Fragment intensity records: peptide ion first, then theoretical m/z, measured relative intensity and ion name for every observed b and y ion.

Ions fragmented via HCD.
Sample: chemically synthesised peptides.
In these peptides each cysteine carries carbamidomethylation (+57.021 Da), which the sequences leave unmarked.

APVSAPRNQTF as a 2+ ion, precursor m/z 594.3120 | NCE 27
166.086 <5> <y1>; 169.097 <35> <b2>
267.134 <6> <y2>; 268.166 <19> <b3>
355.198 <14> <b4>; 417.217 <2> <y7²⁺>
426.235 <12> <b5>; 461.249 <5> <b9²⁺>
510.267 <2> <y9²⁺>; 511.773 <12> <b10²⁺>
558.793 <45> <y10²⁺>; 665.337 <2> <y5>
679.389 <1> <b7>; 762.389 <76> <y6>
793.432 <1> <b8>; 833.426 <28> <y7>
920.458 <100> <y8>; 1019.527 <44> <y9>
1022.538 <4> <b10>; 1116.580 <3> <y10>

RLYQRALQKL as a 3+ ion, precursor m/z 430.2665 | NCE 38
132.102 <29> <y1>; 260.197 <11> <y2>
270.192 <18> <b2>; 281.161 <3> <b4²⁺>
359.211 <100> <b5²⁺>; 394.730 <61> <b6²⁺>
433.256 <22> <b3>; 451.272 <55> <b7²⁺>
515.301 <52> <b8²⁺>; 561.314 <15> <b4>
579.349 <26> <b9²⁺>; 788.453 <2> <b6>
901.537 <3> <b7>; 1019.600 <1> <y8>

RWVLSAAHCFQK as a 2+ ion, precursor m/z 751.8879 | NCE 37
147.113 <15> <y1>; 275.171 <12> <y2>
422.240 <9> <y3>; 461.256 <41> <b8²⁺>
541.272 <38> <b9²⁺>; 555.340 <7> <b4>
582.270 <17> <y4>; 614.806 <7> <b10²⁺>
642.372 <7> <b5>; 713.409 <16> <b6>
719.329 <9> <y5>; 784.446 <100> <b7>
921.505 <40> <b8>; 1081.536 <7> <b9>

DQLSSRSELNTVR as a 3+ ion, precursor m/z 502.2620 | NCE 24
175.119 <1> <y1>; 244.093 <31> <b2>
357.177 <4> <b3>; 375.235 <2> <y3>
489.278 <6> <y4>; 531.289 <9> <y9²⁺>
574.805 <66> <y10²⁺>; 602.362 <3> <y5>
631.347 <100> <y11²⁺>; 903.417 <1> <b8>

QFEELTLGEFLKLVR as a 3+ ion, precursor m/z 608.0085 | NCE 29
175.119 <9> <y1>; 258.187 <1> <y4²⁺>
274.187 <5> <y2>; 276.134 <7> <b2>
314.729 <2> <y5²⁺>; 387.271 <15> <y3>
388.263 <16> <y6²⁺>; 405.177 <4> <b3>
452.784 <6> <y7²⁺>; 481.295 <59> <y8²⁺>
515.366 <22> <y4>; 537.837 <52> <y9²⁺>
588.361 <100> <y10²⁺>; 628.450 <17> <y5>
644.903 <63> <y11²⁺>; 709.424 <42> <y12²⁺>
773.946 <38> <y13²⁺>; 775.519 <21> <y6>
847.480 <10> <y14²⁺>; 904.561 <9> <y7>
961.583 <52> <y8>; 1074.667 <14> <y9>
1175.715 <8> <y10>; 1288.799 <1> <y11>

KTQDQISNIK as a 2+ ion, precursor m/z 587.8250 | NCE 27
230.150 <11> <b2>; 461.272 <22> <y4>
473.235 <33> <b4>; 523.777 <11> <y9²⁺>
574.356 <11> <y5>; 702.414 <44> <y6>
714.378 <22> <b6>; 817.441 <33> <y7>
915.453 <33> <b8>; 945.500 <44> <y8>
1028.537 <56> <b9>; 1046.548 <100> <y9>